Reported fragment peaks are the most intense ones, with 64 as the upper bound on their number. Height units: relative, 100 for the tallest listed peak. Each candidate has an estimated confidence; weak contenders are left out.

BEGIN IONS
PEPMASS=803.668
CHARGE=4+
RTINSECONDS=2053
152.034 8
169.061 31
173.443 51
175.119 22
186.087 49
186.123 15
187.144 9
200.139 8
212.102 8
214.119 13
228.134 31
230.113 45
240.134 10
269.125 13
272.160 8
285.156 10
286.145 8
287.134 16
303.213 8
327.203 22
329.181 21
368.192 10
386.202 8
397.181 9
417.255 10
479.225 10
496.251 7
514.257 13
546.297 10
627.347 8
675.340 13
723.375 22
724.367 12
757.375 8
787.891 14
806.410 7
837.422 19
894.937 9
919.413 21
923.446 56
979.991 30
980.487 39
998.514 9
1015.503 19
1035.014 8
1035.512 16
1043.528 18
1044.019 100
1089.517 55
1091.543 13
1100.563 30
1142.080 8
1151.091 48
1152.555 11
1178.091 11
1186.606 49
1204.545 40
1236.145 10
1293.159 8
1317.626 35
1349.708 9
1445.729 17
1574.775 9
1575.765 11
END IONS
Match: GQTQVLNVATLGALGDVQ(deam)KLDGLDEEENKR
ID confidence: confident, 99%
Modifications: deamidation on Q18
Monoisotopic mass: 3210.6368 Da
Matched intensity: 88%
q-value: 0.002
Order not fixed by the main ion series: G1-Q2, Q4-V5, G22-L23, D24-E25
Assigned peaks:
b2-NH3: 169.061
y1: 175.119
b2: 186.087
int NV-CO: 186.123
int QV-CO: 200.139
int QT-H2O: 212.102
int NV: 214.119
int QV: 228.134
int QT: 230.113
b3-H2O: 269.125
int VAT: 272.160
int NVA: 285.156
b3: 287.134
y2: 303.213
int VLN: 327.203
int TQV: 329.181
int NVAT: 386.202
b4-H2O: 397.181
y3: 417.255
b5-H2O: 496.251
b5: 514.257
y4: 546.297
b6: 627.347
y5: 675.340
y12 2+: 723.375
b7-NH3: 724.367
y13 2+: 787.891
y14 2+: 837.422
y15 2+: 894.937
y7: 919.413
y16 2+: 923.446
y17 2+: 979.991
y17 2+ isotope: 980.487
y18 2+: 1015.503
y19-H2O 2+: 1035.014
y19-NH3 2+: 1035.512
y19 2+: 1044.019
y9: 1089.517
y20-H2O 2+: 1091.543
y20 2+: 1100.563
y21-H2O 2+: 1142.080
y21 2+: 1151.091
y22-NH3 2+: 1178.091
y22 2+: 1186.606
y10: 1204.545
y23 2+: 1236.145
y24 2+: 1293.159
y11: 1317.626
y25 2+: 1349.708
y12: 1445.729
y13: 1574.775
y13 isotope: 1575.765

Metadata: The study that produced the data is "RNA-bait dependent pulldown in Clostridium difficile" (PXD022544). The sample comes from Clostridioides difficile 630. The sample: strain: 630; material: cell lysate; extract: RNA-bait pull-down eluate (streptavidin beads). The digestion used trypsin. Spectra from Orbitrap Fusion, fragmentation method HCD.